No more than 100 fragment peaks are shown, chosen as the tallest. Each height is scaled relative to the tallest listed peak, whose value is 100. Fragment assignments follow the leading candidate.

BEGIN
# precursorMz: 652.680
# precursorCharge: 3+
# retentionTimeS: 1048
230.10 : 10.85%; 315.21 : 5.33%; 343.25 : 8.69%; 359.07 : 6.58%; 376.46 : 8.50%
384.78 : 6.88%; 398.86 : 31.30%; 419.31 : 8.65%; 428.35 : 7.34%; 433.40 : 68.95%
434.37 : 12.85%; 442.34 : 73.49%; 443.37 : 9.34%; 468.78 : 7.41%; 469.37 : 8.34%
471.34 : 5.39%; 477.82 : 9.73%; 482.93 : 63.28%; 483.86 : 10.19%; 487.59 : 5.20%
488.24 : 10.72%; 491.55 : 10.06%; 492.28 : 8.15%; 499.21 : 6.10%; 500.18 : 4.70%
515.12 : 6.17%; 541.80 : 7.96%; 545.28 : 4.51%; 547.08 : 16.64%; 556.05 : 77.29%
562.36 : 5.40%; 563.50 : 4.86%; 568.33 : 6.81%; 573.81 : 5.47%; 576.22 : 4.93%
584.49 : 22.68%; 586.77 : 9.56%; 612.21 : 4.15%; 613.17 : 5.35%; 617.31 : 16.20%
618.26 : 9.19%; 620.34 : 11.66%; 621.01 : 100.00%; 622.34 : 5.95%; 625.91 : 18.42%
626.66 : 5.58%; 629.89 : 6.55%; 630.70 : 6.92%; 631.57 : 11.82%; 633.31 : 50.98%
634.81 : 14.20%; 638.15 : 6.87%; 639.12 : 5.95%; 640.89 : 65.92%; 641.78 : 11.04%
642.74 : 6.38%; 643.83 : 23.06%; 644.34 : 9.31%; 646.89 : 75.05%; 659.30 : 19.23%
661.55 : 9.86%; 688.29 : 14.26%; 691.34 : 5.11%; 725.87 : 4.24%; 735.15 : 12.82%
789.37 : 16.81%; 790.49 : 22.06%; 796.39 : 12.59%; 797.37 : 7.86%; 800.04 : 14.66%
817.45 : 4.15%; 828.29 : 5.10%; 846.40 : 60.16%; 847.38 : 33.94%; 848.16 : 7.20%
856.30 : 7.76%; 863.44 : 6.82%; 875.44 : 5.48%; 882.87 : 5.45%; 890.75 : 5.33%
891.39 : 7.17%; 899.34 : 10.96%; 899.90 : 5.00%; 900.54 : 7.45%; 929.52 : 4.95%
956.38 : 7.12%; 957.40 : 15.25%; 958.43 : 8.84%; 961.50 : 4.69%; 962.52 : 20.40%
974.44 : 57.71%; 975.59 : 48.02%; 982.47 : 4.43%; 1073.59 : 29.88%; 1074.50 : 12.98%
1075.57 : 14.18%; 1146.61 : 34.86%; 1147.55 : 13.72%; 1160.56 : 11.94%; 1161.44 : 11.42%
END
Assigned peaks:
488.24 → y4
617.31 → y5
688.29 → y6
789.37 → y7
846.40 → y8
974.44 → y9
1073.59 → y10
1160.56 → y11
433.40 → y12^3
499.21 → b3
659.30 → b4
796.39 → b5
398.86 → b5^2
442.34 → b6^2
982.47 → b7
556.05 → b8^2
584.49 → b9^2
634.81 → b10^2
735.15 → b12^2
891.39 → b15^2
957.40 → y9-NH3
625.91 → b10-H2O^2
661.55 → b11-H2O^2
790.49 → b13-H2O^2
471.34 → a3
646.89 → precursor-H2O^3
797.37 → b5+i
847.38 → y8+i
958.43 → y9-NH3+i
1074.50 → y10+i
Potential peptides:
#1 (+229.16)-VGLC(+57.02)HSVQGTAEELAR (99%)
Molecular formula: C79[13C]4H139N24[15N]O27S | Calculated monoisotopic mass: 1955.0097 Da | Matched intensity: 47% | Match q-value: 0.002 | Protein match: Alpha-galactosidase (melA, P06720) | Residues: 170-185 | Protein's organism: Escherichia coli | Order not fixed by the main ion series: V1-L3, E13-A15

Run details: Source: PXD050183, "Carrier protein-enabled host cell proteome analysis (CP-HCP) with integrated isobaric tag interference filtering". Material from Escherichia coli was analysed. Sample details: strain: DH5-alpha; material: cell lysate digest; medium: LB broth. Digestion enzyme: trypsin. Recorded with CID fragmentation (instrument: Orbitrap Fusion). Fragments were measured at unit resolution, so match them within 0.5 m/z.